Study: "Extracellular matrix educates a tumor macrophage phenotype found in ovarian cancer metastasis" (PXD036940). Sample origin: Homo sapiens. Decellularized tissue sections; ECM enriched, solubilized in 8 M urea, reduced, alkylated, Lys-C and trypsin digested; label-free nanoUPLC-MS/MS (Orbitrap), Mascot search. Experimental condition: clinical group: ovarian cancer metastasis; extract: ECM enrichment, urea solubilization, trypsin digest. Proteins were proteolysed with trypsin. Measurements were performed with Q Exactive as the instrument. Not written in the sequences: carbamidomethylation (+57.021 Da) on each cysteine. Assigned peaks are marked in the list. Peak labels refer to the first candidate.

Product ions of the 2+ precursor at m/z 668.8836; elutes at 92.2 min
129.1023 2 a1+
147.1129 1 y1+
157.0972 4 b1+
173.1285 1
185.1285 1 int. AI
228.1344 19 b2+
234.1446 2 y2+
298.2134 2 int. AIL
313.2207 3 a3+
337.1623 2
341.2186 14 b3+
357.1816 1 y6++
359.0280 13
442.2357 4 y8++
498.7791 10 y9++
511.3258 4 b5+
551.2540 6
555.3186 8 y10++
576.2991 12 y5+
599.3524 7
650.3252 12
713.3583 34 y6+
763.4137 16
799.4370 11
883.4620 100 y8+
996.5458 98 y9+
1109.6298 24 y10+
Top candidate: [Carbamyl]-LAILGIHNEVSK
Reliability: 0.85
Modifications: carbamylation on the N-terminus; Molecular formula: C59H101N17O18; Theoretical neutral mass: 1335.7510 Da; Mass error: +1.2 ppm; Intensity explained: 83%; Protein: Alpha-actinin-1 (ACTN1, P12814); Residues: 566-577; Observed mass: 1335.753 Da; Stretches of unproven order: N8-V10